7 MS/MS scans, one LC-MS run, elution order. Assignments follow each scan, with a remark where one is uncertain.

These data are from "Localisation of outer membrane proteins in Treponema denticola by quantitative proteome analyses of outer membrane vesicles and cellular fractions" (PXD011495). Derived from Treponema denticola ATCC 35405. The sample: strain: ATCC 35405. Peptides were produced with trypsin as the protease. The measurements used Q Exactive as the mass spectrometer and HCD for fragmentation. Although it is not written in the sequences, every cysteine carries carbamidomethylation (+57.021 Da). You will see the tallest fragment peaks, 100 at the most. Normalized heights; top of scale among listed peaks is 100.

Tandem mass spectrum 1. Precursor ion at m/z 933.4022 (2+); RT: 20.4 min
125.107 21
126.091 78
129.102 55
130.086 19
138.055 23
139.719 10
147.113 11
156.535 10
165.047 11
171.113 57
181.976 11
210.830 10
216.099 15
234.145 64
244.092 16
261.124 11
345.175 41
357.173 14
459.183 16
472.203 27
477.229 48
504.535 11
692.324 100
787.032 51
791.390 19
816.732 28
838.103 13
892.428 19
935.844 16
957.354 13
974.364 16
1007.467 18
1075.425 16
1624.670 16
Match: [Acetyl]-KADDSANDDTVSQNESK
Reliability: 90%
Elemental formula: C72H116N22O36
Neutral mass: 1864.790 Da
Stretches of unproven order: S5-D8, S12-Q13, N14-E15
Fragment assignments: 129.102 is y(1)-H2O | 130.086 is y(1)-NH3 | 147.113 is y(1) | 171.113 is b(1) | 216.099 is int SQ | 234.145 is y(2) | 244.092 is int NE | 345.175 is y(3)-H2O | 357.173 is b(3) | 459.183 is int SQNE | 472.203 is b(4) | 477.229 is y(4) | 692.324 is y(6) | 791.390 is y(7) | 892.428 is y(8) | 957.354 is b(9)-NH3 | 974.364 is b(9) | 1007.467 is y(9) | 1075.425 is b(10) | 1624.670 is y(15)

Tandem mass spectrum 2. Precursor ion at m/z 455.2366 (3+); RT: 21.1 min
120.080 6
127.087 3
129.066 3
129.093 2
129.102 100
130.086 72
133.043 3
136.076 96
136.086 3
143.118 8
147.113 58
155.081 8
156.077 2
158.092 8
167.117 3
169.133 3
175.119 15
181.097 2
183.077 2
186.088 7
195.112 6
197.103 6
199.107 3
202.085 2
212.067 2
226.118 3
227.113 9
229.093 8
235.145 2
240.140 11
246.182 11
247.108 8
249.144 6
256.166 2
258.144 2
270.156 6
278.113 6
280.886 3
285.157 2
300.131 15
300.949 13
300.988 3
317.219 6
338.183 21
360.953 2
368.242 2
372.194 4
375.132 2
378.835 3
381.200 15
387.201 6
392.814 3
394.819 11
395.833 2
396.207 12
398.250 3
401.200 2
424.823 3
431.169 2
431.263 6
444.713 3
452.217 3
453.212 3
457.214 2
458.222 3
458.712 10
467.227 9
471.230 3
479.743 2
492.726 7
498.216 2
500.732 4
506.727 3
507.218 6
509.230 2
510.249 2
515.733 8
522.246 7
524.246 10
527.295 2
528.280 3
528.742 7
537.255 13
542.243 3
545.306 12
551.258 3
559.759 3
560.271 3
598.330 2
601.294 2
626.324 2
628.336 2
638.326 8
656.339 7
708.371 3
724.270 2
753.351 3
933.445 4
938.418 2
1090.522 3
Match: [Delta:H(2)C(2)]-SRKEEYNNAVK
Reliability: 55%
Neutral mass: 1362.688 Da
Fragment assignments: 129.102 is y(1)-H2O | 130.086 is y(1)-NH3 | 136.076 is imm Y | 147.113 is y(1) | 158.092 is int NA-CO | 186.088 is int NA | 229.093 is int NN | 246.182 is y(2) | 258.144 is int KE | 270.156 is b(2) | 278.113 is int YN | 285.157 is int NAV | 300.131 is int NNA | 317.219 is y(3) | 398.250 is b(3) | 401.200 is b(6)-H2O++ | 431.263 is y(4) | 458.222 is b(7)-H2O++ | 458.712 is b(7)-NH3++ | 467.227 is b(7)++ | 515.733 is b(8)-NH3++ | 524.246 is b(8)++ | 527.295 is b(4) | 528.280 is y(5)-NH3 | 545.306 is y(5) | 551.258 is b(9)-NH3++ | 638.326 is b(5)-H2O | 656.339 is b(5) | 708.371 is y(6) | 933.445 is b(7)

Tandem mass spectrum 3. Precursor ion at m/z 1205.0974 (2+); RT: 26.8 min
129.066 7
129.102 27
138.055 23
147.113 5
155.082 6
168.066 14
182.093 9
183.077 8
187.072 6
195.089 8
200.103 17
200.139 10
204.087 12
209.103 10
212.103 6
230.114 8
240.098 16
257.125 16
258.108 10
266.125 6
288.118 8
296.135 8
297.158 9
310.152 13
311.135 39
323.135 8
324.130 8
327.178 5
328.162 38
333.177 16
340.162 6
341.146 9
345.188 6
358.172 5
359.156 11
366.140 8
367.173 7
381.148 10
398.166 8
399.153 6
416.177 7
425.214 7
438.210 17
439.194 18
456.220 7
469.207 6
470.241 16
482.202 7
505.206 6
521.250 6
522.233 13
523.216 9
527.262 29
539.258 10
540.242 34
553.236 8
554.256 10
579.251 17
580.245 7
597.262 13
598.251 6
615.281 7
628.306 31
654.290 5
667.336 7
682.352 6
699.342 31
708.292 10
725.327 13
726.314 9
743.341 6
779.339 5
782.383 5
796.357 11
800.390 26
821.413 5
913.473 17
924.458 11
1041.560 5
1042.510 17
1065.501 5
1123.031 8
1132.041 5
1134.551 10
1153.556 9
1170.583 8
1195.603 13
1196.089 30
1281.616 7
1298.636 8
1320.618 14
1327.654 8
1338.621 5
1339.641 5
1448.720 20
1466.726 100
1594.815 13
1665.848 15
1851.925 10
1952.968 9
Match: QAQQTGEAKPAQQELTATGHADK via the M+1 peak
Reliability: 99%
Elemental formula: C99H162N32O38
Neutral mass: 2408.180 Da (M+1 peak)
Stretches of unproven order: Q1-A2, G6-E7, P10-A11, G19-H20, A21-D22
Fragment assignments: 129.102 is y(1)-H2O | 147.113 is y(1) | 182.093 is b(2)-H2O | 183.077 is b(2)-NH3 | 187.072 is int GE | 195.089 is int GH | 200.103 is b(2) | 200.139 is int AK | 209.103 is int HA | 212.103 is int QT-H2O | 230.114 is int QT | 240.098 is int QE-H2O | 257.125 is int QQ | 258.108 is int QE | 266.125 is int GHA | 288.118 is int TGE | 296.135 is int TGH | 297.158 is int PAQ | 310.152 is b(3)-H2O | 311.135 is b(3)-NH3 | 324.130 is int HAD | 328.162 is b(3) | 333.177 is y(3) | 340.162 is int QQT-H2O | 358.172 is int QQT | 359.156 is int TGEA | 367.173 is int ATGH | 416.177 is int QTGE | 425.214 is int PAQQ | 438.210 is b(4)-H2O | 439.194 is b(4)-NH3 | 456.220 is b(4) | 527.262 is y(5) | 539.258 is b(5)-H2O | 540.242 is b(5)-NH3 | 554.256 is int PAQQE | 597.262 is b(6)-NH3 | 628.306 is y(6) | 699.342 is y(7) | 725.327 is b(7)-H2O | 782.383 is y(8)-H2O | 796.357 is b(8)-H2O | 800.390 is y(8) | 913.473 is y(9) | 924.458 is b(9)-H2O | 1042.510 is y(10) | 1123.031 is b(22)-NH3++ | 1153.556 is y(11)-NH3 | 1170.583 is y(11) | 1196.089 is p-NH3++ | 1281.616 is y(12)-NH3 | 1298.636 is y(12) | 1448.720 is y(14)-H2O | 1466.726 is y(14) | 1594.815 is y(15) | 1665.848 is y(16) | 1851.925 is y(18) | 1952.968 is y(19)

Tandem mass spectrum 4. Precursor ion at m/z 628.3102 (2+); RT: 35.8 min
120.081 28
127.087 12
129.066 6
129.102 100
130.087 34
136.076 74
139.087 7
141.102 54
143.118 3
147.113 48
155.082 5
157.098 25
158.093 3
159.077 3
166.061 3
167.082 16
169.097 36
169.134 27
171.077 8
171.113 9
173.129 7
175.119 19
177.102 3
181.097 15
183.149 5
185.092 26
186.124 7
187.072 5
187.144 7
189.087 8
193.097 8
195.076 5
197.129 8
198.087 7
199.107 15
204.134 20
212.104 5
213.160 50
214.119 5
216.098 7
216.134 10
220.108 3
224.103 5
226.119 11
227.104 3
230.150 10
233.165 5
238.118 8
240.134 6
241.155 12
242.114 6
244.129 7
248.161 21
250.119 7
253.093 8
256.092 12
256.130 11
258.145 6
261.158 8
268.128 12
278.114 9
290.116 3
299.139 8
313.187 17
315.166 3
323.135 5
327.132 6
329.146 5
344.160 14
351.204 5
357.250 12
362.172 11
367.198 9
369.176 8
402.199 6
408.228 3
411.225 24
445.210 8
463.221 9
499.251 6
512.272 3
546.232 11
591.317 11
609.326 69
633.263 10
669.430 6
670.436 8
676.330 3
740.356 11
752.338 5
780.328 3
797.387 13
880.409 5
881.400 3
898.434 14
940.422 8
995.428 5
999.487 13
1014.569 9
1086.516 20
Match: APSTTGMPTYTK via the M+1 peak
Reliability: 99%
Elemental formula: C54H87N13O19S
Neutral mass: 1254.606 Da (M+1 peak)
Stretches of unproven order: A1-P2, G6-M7
Fragment assignments: 129.102 is y(1)-H2O | 130.087 is y(1)-NH3 | 136.076 is imm Y | 141.102 is a(2) | 147.113 is y(1) | 169.097 is b(2) | 230.150 is y(2)-H2O | 238.118 is b(3)-H2O | 248.161 is y(2) | 256.130 is b(3) | 290.116 is int TGM | 362.172 is y(6)-NH3++ | 411.225 is y(3) | 463.221 is int PTYT | 512.272 is y(4) | 591.317 is y(5)-H2O | 609.326 is y(5) | 797.387 is y(7) | 898.434 is y(8) | 999.487 is y(9) | 1086.516 is y(10)

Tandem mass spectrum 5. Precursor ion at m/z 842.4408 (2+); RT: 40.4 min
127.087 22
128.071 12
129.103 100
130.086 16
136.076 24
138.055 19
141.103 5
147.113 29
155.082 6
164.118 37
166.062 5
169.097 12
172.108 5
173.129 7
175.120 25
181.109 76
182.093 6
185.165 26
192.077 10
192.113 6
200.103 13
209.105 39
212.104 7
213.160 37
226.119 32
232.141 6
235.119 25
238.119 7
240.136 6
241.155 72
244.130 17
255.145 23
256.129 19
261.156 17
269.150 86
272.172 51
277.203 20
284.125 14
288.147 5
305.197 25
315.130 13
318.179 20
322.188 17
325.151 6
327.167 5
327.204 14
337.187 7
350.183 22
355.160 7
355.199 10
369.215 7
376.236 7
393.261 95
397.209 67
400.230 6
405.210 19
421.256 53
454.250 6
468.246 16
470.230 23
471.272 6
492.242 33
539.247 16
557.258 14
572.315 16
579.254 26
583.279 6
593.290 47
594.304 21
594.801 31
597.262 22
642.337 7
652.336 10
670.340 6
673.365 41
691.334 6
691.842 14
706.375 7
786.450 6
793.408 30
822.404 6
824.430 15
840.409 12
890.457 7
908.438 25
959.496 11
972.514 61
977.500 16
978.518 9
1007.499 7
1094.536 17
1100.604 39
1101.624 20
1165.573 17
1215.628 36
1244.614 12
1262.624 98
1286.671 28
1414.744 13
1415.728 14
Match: VLAHPASVDSITSSGNK via the M+1 peak
Reliability: 99%
Elemental formula: C71H119N21O26
Neutral mass: 1682.867 Da (M+1 peak)
Stretches of unproven order: V1-L2, A3-H4
Fragment assignments: 129.103 is y(1)-H2O | 130.086 is y(1)-NH3 | 147.113 is y(1) | 185.165 is a(2) | 213.160 is b(2) | 238.119 is int PAS-H2O | 244.130 is y(2)-NH3 | 256.129 is int PAS | 261.156 is y(2) | 318.179 is y(3) | 322.188 is int LAH | 355.199 is int PASV | 393.261 is a(4) | 397.209 is y(8)++ | 405.210 is y(4) | 421.256 is b(4) | 492.242 is y(5) | 557.258 is int PASVDS | 593.290 is y(6) | 691.334 is y(14)-H2O++ | 691.842 is y(14)-H2O++ iso1 | 706.375 is y(7) | 793.408 is y(8) | 908.438 is y(9) | 959.496 is b(10)-H2O | 977.500 is b(10) | 1007.499 is y(10) | 1094.536 is y(11) | 1165.573 is y(12) | 1244.614 is y(13)-H2O | 1262.624 is y(13)

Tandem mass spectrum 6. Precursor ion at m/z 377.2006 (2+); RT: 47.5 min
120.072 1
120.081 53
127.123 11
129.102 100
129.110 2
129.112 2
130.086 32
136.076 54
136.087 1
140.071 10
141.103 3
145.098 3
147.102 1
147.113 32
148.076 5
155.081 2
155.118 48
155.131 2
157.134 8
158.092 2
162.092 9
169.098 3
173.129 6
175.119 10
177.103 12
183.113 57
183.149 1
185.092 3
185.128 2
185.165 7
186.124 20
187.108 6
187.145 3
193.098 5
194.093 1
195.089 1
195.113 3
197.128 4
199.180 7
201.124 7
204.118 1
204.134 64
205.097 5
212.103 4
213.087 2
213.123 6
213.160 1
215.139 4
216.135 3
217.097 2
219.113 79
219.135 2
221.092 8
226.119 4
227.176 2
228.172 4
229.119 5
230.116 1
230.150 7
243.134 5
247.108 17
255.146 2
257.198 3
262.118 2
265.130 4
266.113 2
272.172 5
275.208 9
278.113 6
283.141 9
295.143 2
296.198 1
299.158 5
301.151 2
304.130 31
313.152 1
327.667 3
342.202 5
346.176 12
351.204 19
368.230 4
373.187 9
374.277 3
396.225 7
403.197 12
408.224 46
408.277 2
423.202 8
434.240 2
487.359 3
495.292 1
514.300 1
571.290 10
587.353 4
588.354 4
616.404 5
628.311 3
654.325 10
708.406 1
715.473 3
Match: [Delta:H(2)C(2)]-VGYGFGK
Reliability: 90%
Neutral mass: 752.387 Da
Stretches of unproven order: none
Fragment assignments: 120.081 is imm F | 129.102 is y(1)-H2O | 130.086 is y(1)-NH3 | 136.076 is imm Y | 147.113 is y(1) | 155.118 is a(2) | 177.103 is int GF-CO | 183.113 is b(2) | 186.124 is y(2)-H2O | 187.108 is y(2)-NH3 | 193.098 is int GY-CO | 204.134 is y(2) | 205.097 is int GF | 221.092 is int GY | 262.118 is int GFG | 278.113 is int GYG | 346.176 is b(3) | 351.204 is y(3) | 403.197 is b(4) | 408.224 is y(4) | 571.290 is y(5) | 628.311 is y(6)

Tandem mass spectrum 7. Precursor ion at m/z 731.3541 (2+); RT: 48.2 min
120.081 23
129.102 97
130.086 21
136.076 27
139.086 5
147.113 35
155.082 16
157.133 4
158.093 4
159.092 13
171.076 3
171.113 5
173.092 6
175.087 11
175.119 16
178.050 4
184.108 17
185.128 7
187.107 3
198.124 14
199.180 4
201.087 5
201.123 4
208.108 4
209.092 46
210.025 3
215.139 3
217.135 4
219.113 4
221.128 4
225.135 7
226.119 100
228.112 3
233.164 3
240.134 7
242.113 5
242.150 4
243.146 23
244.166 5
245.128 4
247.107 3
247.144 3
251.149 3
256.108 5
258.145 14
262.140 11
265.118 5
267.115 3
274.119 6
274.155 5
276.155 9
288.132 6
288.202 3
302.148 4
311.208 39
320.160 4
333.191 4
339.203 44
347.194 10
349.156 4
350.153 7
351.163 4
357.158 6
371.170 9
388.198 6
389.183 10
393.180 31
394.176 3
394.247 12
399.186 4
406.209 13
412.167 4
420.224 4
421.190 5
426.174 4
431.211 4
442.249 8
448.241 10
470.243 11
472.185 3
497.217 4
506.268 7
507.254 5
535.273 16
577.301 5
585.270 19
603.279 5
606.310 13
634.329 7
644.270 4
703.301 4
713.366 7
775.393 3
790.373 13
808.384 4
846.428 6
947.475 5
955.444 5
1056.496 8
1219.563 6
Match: NKYTFW[Oxidation]ASTAEK
Reliability: 90%
Elemental formula: C67H96N16O21
Neutral mass: 1460.694 Da
Stretches of unproven order: N1-K2
Fragment assignments: 120.081 is imm F | 129.102 is y(1)-H2O | 130.086 is y(1)-NH3 | 136.076 is imm Y | 147.113 is y(1) | 159.092 is imm W | 225.135 is b(2)-H2O | 226.119 is b(2)-NH3 | 243.146 is b(2) | 258.145 is y(2)-H2O | 276.155 is y(2) | 347.194 is y(3) | 388.198 is b(3)-H2O | 389.183 is b(3)-NH3 | 406.209 is b(3) | 421.190 is int FW[Oxidation]A | 431.211 is y(4)-NH3 | 448.241 is y(4) | 507.254 is b(4) | 535.273 is y(5) | 585.270 is b(10)-NH3++ | 606.310 is y(6) | 790.373 is y(7)-H2O | 808.384 is y(7) | 955.444 is y(8) | 1056.496 is y(9) | 1219.563 is y(10)